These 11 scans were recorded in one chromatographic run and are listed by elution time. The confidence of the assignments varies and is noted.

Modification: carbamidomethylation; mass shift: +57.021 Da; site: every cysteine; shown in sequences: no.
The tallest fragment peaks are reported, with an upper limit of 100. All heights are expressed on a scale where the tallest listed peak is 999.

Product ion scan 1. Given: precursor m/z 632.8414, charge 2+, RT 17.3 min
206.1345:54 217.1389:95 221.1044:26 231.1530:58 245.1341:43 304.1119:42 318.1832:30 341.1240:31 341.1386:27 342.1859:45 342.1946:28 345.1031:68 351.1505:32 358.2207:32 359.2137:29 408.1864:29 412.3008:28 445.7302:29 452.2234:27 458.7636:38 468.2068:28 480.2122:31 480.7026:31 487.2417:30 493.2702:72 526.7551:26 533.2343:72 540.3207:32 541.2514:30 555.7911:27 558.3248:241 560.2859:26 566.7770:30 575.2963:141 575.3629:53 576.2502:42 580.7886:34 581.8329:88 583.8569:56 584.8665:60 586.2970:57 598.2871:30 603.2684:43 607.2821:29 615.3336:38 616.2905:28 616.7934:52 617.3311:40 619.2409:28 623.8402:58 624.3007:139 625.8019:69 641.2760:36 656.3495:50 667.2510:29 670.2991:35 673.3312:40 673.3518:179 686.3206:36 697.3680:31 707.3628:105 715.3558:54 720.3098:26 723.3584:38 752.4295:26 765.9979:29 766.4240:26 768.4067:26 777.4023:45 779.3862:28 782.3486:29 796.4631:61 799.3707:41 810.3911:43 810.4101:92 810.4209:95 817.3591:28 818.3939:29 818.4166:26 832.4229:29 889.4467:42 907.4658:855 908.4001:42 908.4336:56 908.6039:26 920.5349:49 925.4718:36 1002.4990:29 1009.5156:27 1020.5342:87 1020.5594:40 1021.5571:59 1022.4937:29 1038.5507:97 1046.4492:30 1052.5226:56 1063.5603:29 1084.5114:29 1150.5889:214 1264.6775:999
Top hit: IMLPHDPKEGK (confidence 80%); else anything else (confidence 20%)
Identified fragments:
217.1389,a2
245.1341,b2
342.1859,MLP internal
358.2207,b3
445.7302,y8-NH3++
540.3207,y5-H2O
558.3248,y5
575.2963,PHDPK internal
623.8402,prec-H2O++
673.3518,y6
707.3628,b6
810.4101,y7
889.4467,y8-H2O
907.4658,y8
1020.5594,y9
1264.6775,prec

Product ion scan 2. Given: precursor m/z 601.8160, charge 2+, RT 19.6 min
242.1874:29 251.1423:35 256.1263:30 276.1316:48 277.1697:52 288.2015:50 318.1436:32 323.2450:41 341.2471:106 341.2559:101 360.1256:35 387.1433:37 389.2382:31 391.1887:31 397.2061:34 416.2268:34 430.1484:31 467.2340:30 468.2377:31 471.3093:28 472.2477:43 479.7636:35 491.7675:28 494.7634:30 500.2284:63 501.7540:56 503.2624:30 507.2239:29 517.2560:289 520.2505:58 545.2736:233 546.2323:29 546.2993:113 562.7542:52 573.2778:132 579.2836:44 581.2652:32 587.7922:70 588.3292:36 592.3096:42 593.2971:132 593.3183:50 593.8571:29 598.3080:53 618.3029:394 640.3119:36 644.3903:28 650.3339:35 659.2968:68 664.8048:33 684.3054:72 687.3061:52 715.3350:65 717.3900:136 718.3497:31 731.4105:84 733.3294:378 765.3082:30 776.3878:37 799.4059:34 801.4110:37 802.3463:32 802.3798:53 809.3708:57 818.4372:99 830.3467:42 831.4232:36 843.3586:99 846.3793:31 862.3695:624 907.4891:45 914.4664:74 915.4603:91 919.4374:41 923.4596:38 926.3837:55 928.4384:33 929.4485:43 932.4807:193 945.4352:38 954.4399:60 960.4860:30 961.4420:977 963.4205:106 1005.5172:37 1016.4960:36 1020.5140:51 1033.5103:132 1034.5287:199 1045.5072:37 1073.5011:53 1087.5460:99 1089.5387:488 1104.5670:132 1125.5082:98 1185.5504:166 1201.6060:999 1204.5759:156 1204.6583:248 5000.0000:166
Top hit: IKVEDTPMNR (confidence 99%)
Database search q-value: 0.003
Identified fragments:
242.1874,b2
323.2450,b3-H2O
341.2559,b3
500.2284,y4-NH3
517.2560,y4
545.2736,y9++
593.2971,prec-NH3++
618.3029,y5
733.3294,y6
862.3695,y7
914.4664,b8
961.4420,y8
1089.5387,y9

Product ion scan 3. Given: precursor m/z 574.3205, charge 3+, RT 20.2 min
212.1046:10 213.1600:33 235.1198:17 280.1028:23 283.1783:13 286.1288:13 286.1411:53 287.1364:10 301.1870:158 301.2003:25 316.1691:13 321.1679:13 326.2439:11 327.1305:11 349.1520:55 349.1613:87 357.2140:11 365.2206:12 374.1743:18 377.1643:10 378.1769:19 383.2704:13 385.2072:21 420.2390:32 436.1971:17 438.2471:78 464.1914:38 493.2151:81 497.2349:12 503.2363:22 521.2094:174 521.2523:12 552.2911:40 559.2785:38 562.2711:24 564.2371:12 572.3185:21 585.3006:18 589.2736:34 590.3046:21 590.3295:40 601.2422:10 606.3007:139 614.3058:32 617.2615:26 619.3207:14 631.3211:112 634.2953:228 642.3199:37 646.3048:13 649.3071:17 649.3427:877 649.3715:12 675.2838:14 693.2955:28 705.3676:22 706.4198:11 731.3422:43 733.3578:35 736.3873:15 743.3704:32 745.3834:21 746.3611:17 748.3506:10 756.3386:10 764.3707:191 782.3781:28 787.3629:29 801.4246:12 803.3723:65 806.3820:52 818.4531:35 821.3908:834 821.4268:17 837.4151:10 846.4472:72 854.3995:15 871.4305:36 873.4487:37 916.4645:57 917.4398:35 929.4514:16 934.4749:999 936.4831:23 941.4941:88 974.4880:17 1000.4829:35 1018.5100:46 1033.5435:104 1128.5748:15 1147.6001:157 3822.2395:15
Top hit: RDFRLVIGDPNHPGK (confidence 90%)
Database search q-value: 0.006
Identified fragments:
212.1046,PN internal
213.1600,LV internal
235.1198,HP internal
283.1783,y3-H2O
286.1411,IGD internal
301.1870,y3
326.2439,LVI internal
327.1305,DPN internal
349.1613,PNH internal
374.1743,y7-NH3++
385.2072,VIGD internal
420.2390,y4-H2O
438.2471,y4
464.1914,DPNH internal
503.2363,PNHPG internal
552.2911,y5
649.3427,y6
746.3611,y7-H2O
764.3707,y7
821.3908,y8
916.4645,y9-H2O
934.4749,y9
1033.5435,y10

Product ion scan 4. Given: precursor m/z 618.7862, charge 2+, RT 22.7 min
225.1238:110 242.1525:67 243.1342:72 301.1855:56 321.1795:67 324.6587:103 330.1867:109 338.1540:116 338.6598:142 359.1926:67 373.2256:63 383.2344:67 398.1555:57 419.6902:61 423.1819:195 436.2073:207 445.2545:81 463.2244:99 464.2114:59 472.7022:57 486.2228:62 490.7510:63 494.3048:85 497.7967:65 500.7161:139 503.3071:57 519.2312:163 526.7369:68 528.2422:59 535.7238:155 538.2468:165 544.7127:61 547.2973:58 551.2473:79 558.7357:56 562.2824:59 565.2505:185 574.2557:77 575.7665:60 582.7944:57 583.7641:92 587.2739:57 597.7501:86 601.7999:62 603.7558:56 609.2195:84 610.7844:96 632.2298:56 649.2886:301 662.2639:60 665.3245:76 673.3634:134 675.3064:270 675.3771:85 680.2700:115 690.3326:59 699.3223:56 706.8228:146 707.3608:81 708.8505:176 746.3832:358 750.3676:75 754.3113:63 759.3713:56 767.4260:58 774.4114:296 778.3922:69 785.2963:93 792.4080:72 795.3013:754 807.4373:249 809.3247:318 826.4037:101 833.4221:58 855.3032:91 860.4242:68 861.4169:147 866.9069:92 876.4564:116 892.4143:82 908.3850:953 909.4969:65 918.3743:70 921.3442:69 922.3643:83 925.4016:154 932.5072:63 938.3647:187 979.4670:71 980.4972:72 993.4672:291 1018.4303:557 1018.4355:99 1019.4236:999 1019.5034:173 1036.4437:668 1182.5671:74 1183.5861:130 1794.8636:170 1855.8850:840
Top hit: SLQLDDEDSSK (confidence 98%)
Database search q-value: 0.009
Identified fragments:
301.1855,a3
321.1795,y3
398.1555,y7++
436.2073,y4
565.2505,y5
662.2639,y6-H2O
680.2700,y6
795.3013,y7
908.3850,y8
1018.4303,y9-H2O
1019.4236,y9-NH3
1036.4437,y9
Likely also present: HAMTPHYSGTTLDAQAR [z=3] - y4 445.2545, b5 538.2468, y6 673.3634, b6 675.3064, y7 774.4114, b8 925.4016

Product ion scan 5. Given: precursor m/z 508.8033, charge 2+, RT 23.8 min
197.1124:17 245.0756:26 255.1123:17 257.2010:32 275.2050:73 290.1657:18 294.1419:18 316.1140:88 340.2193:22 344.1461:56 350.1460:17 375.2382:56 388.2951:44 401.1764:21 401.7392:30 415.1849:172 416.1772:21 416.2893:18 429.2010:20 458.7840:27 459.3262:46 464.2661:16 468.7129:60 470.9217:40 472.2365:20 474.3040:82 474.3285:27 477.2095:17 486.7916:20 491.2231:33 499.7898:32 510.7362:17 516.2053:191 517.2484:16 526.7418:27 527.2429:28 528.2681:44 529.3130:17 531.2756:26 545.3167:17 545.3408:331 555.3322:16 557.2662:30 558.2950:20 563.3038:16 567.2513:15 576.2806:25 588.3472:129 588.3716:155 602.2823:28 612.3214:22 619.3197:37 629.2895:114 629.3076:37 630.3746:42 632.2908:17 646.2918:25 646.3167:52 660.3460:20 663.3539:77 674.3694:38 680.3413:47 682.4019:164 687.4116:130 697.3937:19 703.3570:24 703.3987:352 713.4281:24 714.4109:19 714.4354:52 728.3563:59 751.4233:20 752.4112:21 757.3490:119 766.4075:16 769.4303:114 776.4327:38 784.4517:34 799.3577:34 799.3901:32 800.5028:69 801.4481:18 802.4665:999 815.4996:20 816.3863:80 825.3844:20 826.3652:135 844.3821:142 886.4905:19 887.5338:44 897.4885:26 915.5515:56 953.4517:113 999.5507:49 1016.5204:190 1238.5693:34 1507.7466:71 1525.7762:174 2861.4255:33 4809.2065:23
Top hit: TIVDEAIKK (confidence 99%)
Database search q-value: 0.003
Identified fragments:
275.2050,y2
316.1140,DEA internal
344.1461,VDE internal
388.2951,y3
401.7392,y7++
415.1849,VDEA internal
429.2010,DEAI internal
459.3262,y4
499.7898,prec-H2O++
588.3716,y5
629.3076,b6
703.3987,y6
784.4517,y7-H2O
802.4665,y7
915.5515,y8

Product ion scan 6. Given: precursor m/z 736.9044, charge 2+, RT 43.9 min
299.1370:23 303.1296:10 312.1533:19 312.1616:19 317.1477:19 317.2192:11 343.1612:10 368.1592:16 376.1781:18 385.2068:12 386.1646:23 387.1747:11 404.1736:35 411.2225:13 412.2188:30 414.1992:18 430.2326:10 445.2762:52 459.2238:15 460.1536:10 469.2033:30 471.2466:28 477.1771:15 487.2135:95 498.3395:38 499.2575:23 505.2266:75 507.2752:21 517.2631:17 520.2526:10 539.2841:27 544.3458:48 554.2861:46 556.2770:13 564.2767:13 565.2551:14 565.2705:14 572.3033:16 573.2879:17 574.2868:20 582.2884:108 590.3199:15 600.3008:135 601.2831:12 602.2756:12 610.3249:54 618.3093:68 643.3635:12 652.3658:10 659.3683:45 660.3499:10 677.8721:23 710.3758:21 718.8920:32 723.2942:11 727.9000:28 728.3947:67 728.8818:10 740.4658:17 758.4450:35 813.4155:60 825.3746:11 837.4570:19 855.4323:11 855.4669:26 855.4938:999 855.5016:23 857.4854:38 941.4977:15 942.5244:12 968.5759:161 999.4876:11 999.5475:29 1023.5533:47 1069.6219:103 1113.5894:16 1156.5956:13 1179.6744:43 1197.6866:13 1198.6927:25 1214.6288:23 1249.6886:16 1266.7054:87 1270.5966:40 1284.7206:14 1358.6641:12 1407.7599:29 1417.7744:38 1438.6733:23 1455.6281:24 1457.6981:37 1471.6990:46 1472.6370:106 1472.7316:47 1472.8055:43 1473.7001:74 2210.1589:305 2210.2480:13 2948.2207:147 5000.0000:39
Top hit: TSTQTVPVDVQAVK (confidence 85%); else TSQTTVPVDVQAVK (confidence 10%)
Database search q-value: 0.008 | Protein: Delta-1-pyrroline-5-carboxylate synthase (BJG266_LOCUS7407, A0A814UGW8) | Protein positions: 321-334
Identified fragments, assuming the first:
299.1370,STQ-H2O internal
312.1533,PVD internal
317.1477,STQ internal
317.2192,y3
343.1612,DVQ internal
411.2225,VPVD internal
414.1992,DVQA internal
430.2326,TQTV internal
445.2762,y4
539.2841,PVDVQ internal
544.3458,y5
600.3008,b6-H2O
601.2831,b6-NH3
618.3093,b6
659.3683,y6
677.8721,y13-NH3++
727.9000,prec-H2O++
728.3947,prec-NH3++
758.4450,y7
855.4938,y8
1156.5956,b11
1266.7054,y12-H2O
1284.7206,y12
1472.8055,prec

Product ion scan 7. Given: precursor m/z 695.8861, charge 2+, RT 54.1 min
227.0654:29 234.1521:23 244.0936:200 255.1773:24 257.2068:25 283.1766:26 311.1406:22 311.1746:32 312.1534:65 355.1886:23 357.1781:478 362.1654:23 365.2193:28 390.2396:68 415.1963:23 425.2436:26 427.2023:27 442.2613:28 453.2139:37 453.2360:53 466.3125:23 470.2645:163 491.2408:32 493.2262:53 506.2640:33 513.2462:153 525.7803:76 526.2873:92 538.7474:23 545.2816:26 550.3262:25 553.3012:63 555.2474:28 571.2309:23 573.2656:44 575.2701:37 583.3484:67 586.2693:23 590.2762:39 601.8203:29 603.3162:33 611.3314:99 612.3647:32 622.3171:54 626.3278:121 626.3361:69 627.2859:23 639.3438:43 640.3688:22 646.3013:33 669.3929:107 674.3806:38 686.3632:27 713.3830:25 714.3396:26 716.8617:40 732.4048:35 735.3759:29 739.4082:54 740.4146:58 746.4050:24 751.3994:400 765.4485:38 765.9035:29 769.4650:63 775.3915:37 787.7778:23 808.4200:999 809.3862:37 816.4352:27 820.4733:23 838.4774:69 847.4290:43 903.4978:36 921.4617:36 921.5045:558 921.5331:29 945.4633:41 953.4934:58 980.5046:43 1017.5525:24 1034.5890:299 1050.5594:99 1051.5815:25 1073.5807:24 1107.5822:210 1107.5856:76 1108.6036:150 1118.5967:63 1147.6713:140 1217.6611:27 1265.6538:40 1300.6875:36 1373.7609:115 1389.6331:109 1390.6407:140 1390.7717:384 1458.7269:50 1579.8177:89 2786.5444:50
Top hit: DQLLLGPTYATAK (confidence 98%)
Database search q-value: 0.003
Identified fragments:
227.0654,b2-NH3
244.0936,b2
357.1781,b3
390.2396,y4
453.2360,b4-NH3
470.2645,b4
553.3012,y5
583.3484,b5
640.3688,b6
751.3994,y7
808.4200,y8
838.4774,b8
903.4978,y9-H2O
921.5045,y9
1017.5525,y10-NH3
1034.5890,y10
1147.6713,y11
1390.7717,prec

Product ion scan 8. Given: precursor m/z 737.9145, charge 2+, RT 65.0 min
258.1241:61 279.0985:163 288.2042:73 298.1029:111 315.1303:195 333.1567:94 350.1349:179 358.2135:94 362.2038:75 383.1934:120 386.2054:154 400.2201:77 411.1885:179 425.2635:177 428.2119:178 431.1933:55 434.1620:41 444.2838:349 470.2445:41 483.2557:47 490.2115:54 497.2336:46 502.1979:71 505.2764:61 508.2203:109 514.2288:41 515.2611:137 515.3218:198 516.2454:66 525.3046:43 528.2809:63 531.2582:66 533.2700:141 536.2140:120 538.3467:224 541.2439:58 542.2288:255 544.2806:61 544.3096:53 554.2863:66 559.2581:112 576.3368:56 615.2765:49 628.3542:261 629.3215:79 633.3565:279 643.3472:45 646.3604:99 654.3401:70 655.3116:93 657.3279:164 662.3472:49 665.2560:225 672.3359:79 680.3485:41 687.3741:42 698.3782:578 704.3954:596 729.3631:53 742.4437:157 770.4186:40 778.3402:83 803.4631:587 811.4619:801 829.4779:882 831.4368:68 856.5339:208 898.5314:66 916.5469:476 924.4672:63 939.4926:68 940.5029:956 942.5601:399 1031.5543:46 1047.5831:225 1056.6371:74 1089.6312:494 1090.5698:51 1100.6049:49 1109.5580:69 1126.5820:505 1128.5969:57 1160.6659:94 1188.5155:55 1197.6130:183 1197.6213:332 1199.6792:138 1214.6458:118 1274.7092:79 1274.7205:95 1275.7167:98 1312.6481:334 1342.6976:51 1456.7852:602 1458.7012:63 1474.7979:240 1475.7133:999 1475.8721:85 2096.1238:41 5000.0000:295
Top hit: TVGQFVTLNAPLSK (confidence 90%)
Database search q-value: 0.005 | Protein: P-type domain-containing protein (XAT740_LOCUS31801, A0A815HZB2) | Protein positions: 1632-1645
Identified fragments:
386.2054,b4
444.2838,y4
505.2764,a5
515.2611,b5-H2O
515.3218,y5
516.2454,b5-NH3
533.2700,b5
742.4437,y7
942.5601,y9
1031.5543,b10
1089.6312,y10
1100.6049,a11
1128.5969,b11
1199.6792,y11-H2O
1274.7092,y12
1275.7167,y12 isotope

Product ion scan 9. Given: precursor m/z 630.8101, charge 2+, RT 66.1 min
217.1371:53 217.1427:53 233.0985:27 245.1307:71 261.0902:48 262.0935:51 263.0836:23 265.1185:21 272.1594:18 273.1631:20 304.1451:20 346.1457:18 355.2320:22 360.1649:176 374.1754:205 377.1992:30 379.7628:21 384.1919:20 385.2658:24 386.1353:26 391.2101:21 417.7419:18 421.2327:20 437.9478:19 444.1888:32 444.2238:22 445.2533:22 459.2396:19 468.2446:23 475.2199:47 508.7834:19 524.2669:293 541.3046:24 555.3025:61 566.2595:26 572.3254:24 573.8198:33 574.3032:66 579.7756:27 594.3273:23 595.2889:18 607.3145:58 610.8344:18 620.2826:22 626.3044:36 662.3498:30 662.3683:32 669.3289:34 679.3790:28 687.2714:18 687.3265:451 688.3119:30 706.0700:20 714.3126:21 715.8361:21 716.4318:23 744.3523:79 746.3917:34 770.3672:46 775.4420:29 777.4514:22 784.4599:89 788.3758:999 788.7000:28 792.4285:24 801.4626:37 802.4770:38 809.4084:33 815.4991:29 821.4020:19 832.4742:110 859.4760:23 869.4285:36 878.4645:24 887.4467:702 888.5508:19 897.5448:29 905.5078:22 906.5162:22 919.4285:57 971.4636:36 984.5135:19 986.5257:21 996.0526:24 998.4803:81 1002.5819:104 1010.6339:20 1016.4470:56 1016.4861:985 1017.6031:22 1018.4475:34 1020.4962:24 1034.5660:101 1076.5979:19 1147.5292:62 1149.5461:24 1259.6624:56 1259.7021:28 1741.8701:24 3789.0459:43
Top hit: LMEVTYFMAR (confidence 98%)
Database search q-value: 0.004
Identified fragments:
217.1371,a2
245.1307,b2
261.0902,ME internal
265.1185,TY internal
360.1649,y3-NH3
374.1754,b3
377.1992,y3
444.2238,y7++
524.2669,y4
687.3265,y5
770.3672,y6-H2O
788.3758,y6
869.4285,y7-H2O
887.4467,y7
998.4803,y8-H2O
1016.4861,y8
1147.5292,y9

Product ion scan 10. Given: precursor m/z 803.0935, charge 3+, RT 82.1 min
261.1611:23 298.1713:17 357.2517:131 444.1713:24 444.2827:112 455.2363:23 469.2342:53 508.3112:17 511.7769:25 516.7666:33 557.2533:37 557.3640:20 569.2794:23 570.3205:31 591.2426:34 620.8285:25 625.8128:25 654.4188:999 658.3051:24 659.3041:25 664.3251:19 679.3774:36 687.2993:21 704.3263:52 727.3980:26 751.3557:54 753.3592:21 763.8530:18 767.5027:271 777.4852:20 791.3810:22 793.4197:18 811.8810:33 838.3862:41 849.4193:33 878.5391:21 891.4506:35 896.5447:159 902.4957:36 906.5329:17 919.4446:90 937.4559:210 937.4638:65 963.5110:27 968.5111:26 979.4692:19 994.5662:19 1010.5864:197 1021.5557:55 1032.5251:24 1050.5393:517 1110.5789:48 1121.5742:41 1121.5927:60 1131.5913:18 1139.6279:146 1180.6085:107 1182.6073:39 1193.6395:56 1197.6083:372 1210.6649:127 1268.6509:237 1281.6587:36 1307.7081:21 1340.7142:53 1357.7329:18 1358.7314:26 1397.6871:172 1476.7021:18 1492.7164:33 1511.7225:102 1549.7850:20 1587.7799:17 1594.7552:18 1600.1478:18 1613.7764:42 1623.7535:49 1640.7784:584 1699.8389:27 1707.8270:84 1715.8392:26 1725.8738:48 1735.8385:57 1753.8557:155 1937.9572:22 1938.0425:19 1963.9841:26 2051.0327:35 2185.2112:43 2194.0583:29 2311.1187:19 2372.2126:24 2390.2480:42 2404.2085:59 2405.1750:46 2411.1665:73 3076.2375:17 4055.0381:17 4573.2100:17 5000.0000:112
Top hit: no confident match
Seems to contain ions of: SPGVHCISVLFSDNEIPISPLK [z=3] - y3 357.2517, y4 444.2827, y5 557.3640, y6 654.4188, b7 751.3557, y7 767.5027, b8 838.3862, y8 896.5447, b9 937.4559, y9 1010.5864, b10 1050.5393, b11 1197.6083

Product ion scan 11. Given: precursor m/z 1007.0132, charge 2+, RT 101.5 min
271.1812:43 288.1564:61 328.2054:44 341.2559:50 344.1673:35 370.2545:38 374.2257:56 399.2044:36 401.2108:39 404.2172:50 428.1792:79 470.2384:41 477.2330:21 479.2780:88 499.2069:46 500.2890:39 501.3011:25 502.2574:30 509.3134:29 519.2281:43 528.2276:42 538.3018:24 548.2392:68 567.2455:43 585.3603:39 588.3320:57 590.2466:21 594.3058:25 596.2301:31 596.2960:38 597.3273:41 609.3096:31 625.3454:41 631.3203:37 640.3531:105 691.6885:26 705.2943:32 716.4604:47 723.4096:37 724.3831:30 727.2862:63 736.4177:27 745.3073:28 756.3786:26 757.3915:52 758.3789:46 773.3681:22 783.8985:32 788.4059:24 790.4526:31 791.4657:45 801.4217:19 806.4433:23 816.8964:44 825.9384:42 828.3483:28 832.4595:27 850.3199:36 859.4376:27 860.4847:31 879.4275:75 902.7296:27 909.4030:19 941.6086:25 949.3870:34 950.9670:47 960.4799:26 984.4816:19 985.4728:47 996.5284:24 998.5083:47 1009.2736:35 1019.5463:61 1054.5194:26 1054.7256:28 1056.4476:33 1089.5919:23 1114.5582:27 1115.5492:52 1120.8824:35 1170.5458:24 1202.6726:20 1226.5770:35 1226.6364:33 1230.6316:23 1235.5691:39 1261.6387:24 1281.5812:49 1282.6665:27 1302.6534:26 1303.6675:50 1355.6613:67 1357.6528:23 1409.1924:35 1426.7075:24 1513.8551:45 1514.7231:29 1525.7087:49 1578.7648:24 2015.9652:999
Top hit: GLVVMSAELEEVFMSMLK (confidence 65%); else anything else (confidence 35%)
Identified fragments:
500.2890,b5
609.3096,y5
640.3531,b7-H2O
756.3786,y6
984.4816,y8
998.5083,prec-NH3++
1226.6364,y10
1355.6613,y11
1426.7075,y12

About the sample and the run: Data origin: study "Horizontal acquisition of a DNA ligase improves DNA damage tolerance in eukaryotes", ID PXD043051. Species of origin: Adineta vaga. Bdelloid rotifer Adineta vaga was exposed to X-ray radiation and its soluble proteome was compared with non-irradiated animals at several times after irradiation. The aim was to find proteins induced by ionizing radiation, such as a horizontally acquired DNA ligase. Digestion protease: trypsin. Note that the instrument was timsTOF Pro.